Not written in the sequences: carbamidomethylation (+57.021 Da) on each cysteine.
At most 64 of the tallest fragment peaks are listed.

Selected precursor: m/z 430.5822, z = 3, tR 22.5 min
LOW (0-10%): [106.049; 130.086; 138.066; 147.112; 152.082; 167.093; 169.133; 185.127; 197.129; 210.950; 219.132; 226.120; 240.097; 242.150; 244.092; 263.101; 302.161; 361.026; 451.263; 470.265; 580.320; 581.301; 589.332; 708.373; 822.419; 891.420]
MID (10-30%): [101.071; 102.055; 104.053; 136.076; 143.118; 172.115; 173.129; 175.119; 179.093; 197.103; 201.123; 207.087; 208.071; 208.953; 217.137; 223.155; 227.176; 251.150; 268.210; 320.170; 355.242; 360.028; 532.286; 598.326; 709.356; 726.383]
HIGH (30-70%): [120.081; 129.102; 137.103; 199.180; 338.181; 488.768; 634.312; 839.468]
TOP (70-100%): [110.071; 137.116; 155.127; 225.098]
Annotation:
155.13	y1
268.21	y2
355.24	y3
470.27	y4
598.33	y5
726.38	y6
839.47	y7
488.77	y8++
532.29	y9++
227.18	b2
451.26	b4
137.12	y1-H2O
580.32	y5-H2O
581.30	y5-NH3
708.37	y6-H2O
709.36	y6-NH3
199.18	a2
320.17	internal-LSH-H2O
338.18	internal-LSH
101.07	immonium Q
110.07	immonium H
Best hit: ILSHLQQDSLK[Label:13C(6)15N(2)] (confidence 99%)
Formula: C50[13C]6H96N14[15N]2O18
Monoisotopic mass: 1288.7230 Da
Precursor error: +1.3 ppm
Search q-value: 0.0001
Protein: Probable ATP-dependent RNA helicase DDX56 (DDX56, Q9NY93)
Residues: 145-155
Residues whose order the peaks leave open: none

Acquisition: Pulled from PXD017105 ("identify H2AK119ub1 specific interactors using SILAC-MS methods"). Species sampled: Homo sapiens. SILAC-labelled 293T nuclear extract; pull-down with biotinylated H2A or H2AK119ub1 mononucleosomes on streptavidin beads; light and heavy eluates combined, in-gel digested; nano-LC-MS/MS on Easy nLC 1000 with Q Exactive. The protease used was trypsin. MS2 spectra: HCD, acquired on Q Exactive.